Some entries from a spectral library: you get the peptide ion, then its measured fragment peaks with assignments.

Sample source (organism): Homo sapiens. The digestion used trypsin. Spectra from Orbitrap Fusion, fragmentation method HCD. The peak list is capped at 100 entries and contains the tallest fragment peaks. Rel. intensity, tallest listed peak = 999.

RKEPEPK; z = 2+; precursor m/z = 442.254
129.102;501 <y1-18>,
130.086;91 <y1-17>,
139.086;26,
147.113;185 <y1>,
157.108;47,
165.560;28,
175.119;68,
187.106;27,
197.129;31,
198.124;42,
204.133;117,
223.155;30,
226.118;118,
226.155;184 <y2-18>,
227.101;47 <int EP>,
244.165;691 <y2>,
256.154;59 <b4^2>,
258.145;39 <int KE>,
285.203;67 <b2>,
306.676;54,
312.172;42,
319.160;81,
321.802;31,
340.159;50,
355.201;98 <y3-18>,
359.085;34,
364.712;76,
369.202;54 <b6^2>,
383.041;32,
384.684;53,
385.175;71,
386.252;76 <a3>,
393.197;83,
393.690;336,
396.237;69 <b3-18>,
414.248;230 <b3>,
415.244;51,
420.237;135,
433.249;42 <parent-18^2>,
434.245;82,
447.216;33,
506.215;37,
511.300;81 <b4>,
556.309;32,
561.265;122,
583.250;95,
595.322;95,
600.314;37,
612.348;553 <a5>,
619.297;65,
623.317;82 <b5-17>,
640.342;999 <b5>,
670.336;30,
671.312;89,
672.295;95,
689.323;111,
755.411;75,
786.374;93
Estimated probability: 98%